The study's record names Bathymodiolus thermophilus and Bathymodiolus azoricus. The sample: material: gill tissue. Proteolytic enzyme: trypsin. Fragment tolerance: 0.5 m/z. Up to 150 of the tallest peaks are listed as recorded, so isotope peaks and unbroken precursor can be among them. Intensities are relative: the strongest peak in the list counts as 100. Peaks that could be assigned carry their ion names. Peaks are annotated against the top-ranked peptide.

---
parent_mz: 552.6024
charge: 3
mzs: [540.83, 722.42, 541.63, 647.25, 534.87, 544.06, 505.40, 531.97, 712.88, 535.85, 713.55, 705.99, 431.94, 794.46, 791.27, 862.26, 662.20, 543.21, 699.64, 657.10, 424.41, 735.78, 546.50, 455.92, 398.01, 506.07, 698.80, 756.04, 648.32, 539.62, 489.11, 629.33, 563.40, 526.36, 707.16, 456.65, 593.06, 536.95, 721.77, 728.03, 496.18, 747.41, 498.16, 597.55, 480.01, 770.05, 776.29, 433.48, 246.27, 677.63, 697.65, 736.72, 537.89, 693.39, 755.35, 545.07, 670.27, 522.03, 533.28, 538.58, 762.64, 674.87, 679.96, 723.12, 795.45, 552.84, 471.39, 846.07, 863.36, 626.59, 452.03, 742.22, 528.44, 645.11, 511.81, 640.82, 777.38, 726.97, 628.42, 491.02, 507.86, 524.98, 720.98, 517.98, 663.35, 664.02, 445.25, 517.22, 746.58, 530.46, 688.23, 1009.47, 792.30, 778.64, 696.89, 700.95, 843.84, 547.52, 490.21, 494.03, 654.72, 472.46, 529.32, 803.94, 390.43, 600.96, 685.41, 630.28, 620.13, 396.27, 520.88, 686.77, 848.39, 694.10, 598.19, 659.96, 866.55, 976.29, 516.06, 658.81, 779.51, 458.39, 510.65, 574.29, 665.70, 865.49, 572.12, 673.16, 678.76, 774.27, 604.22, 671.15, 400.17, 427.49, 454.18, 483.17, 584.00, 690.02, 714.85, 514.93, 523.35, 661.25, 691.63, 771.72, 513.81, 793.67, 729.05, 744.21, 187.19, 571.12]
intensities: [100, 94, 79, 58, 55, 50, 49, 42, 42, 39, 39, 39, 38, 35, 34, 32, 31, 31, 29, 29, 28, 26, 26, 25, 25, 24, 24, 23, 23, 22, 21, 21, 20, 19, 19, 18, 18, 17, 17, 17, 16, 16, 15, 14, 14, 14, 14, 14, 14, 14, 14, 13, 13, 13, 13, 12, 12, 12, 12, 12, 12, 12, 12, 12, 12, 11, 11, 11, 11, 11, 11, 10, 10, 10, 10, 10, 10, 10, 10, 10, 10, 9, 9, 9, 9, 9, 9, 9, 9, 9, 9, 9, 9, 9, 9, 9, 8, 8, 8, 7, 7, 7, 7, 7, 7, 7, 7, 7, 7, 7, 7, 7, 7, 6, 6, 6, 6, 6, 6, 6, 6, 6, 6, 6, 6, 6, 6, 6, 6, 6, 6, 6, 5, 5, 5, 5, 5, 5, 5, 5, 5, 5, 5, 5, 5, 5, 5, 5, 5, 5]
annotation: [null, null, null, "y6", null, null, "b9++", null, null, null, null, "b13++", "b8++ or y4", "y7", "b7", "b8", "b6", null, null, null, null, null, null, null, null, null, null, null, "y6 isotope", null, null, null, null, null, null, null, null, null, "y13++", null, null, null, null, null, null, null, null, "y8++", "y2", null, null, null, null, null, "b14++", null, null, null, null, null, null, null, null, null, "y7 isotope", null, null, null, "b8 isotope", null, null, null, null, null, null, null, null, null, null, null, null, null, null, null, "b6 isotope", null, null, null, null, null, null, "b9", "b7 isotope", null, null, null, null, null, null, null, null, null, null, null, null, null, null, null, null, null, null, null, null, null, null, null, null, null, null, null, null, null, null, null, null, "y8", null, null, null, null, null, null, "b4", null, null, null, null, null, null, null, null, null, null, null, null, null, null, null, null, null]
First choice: VNADYVEAFTNGEVK
How sure: almost certain, 99%
Modifications: none; Intensity explained: 20%; Cleavages seen: 8 of 14